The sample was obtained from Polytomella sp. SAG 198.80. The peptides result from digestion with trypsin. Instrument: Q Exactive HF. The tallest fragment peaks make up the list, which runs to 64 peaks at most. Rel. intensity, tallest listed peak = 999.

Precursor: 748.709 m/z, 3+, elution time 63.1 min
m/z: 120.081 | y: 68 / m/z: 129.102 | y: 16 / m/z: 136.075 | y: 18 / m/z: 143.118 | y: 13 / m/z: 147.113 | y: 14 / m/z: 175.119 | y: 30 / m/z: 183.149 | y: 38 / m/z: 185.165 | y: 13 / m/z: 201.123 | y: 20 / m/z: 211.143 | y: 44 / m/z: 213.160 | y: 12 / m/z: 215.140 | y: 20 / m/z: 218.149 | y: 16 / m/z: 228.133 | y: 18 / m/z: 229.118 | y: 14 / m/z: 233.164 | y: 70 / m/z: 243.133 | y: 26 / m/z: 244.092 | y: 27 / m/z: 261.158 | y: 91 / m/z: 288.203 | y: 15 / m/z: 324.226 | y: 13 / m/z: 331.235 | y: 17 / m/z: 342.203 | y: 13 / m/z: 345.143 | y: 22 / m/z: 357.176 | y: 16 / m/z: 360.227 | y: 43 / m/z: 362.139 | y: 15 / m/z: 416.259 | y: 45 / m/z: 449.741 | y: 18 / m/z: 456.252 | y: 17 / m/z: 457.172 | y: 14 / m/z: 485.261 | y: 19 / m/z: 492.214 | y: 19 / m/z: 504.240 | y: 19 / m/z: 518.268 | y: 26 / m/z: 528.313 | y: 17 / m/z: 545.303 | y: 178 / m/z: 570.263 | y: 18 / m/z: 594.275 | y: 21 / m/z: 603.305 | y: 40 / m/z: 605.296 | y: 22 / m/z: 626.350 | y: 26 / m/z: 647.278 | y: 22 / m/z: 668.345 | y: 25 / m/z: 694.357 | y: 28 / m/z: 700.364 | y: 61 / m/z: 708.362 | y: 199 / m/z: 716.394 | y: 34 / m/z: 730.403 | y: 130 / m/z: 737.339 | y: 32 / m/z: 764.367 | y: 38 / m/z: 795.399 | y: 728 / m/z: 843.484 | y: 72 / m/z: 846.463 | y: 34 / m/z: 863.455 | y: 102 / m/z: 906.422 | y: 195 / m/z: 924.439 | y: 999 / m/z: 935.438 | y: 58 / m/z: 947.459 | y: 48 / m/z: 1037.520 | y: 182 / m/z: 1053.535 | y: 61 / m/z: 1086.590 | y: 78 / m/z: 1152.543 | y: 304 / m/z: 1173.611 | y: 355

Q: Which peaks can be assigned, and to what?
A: y1 (175.119), y2 (288.203), y3 (416.259), y4 (545.303), y5 (708.362), y6 (795.399), y7 (924.439), y8 (1037.520), y9 (1152.543), b2 (261.158), b3 (360.227), b6 (716.394), b7 (863.455), y7-H2O (906.422), a2 (233.164), VL-CO internal (185.165), DI-CO internal (201.123), VL internal (213.160), LE-CO internal (215.140), DI internal (229.118), LE internal (243.133), EN internal (244.092), VLE internal (342.203), LEN internal (357.176), LENF internal (504.240), imm(F) (120.081), imm(Y) (136.075)

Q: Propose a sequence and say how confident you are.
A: LFVLENFTQDIESYEQLR, probability 0.99

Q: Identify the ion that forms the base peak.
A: m/z 924.439 is due to y7, that is, the last 7 residues (ESYEQLR), charge 1+.

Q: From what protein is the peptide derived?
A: Large ribosomal subunit protein uL4m (PPAR00522_LOCUS1168, A0A7S0UN74, Polytomella parva), residues 215 to 232.

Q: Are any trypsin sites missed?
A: Count: 0.